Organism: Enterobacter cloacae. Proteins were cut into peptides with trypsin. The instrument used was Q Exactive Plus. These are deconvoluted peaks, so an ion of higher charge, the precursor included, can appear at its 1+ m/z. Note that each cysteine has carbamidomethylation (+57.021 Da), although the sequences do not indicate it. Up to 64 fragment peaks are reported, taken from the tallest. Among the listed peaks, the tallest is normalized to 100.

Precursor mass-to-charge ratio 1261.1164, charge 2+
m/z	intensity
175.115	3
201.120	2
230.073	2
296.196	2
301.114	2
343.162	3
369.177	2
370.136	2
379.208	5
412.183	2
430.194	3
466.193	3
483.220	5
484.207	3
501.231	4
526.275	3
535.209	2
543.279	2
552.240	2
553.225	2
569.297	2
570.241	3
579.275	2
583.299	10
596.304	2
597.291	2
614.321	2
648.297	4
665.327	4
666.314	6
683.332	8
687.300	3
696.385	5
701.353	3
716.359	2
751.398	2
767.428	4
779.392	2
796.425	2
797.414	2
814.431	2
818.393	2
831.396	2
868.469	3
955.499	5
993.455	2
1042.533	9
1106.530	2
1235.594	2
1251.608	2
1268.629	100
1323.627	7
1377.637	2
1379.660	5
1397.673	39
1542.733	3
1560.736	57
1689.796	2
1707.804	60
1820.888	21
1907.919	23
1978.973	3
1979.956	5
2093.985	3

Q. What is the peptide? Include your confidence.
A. LSLNDASLFYEPESSTALGFGFR, 0.99

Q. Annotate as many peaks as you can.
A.
| m/z | ion |
|---|---|
| 296.20 | b3-H2O |
| 301.11 | internal-NDA |
| 343.16 | internal-LND |
| 379.21 | y3 |
| 430.19 | internal-SLND |
| 526.28 | y4 |
| 543.28 | b5 |
| 583.30 | y5 |
| 596.30 | b6-H2O |
| 597.29 | b6-NH3 |
| 614.32 | b6 |
| 683.33 | b7-H2O |
| 696.39 | y6 |
| 701.35 | b7 |
| 767.43 | y7 |
| 796.43 | b8-H2O |
| 814.43 | b8 |
| 868.47 | y8 |
| 955.50 | y9 |
| 1042.53 | y10 |
| 1235.59 | b11-H2O |
| 1251.61 | y12-NH3 |
| 1268.63 | y12 |
| 1379.66 | y13-H2O |
| 1397.67 | y13 |
| 1542.73 | y14-H2O |
| 1560.74 | y14 |
| 1689.80 | y15-H2O |
| 1707.80 | y15 |
| 1820.89 | y16 |
| 1907.92 | y17 |
| 1978.97 | y18 |
| 2093.99 | y19 |

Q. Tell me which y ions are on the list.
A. y3, y4, y5, y6, y7, y8, y9, y10, y12, y13, y14, y15, y16, y17, y18 and y19.

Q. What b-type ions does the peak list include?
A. b5, b6, b7 and b8.

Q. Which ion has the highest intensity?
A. The signal at m/z 1268.629 corresponds to y12, namely the last 12 residues (PESSTALGFGFR), charge 1+.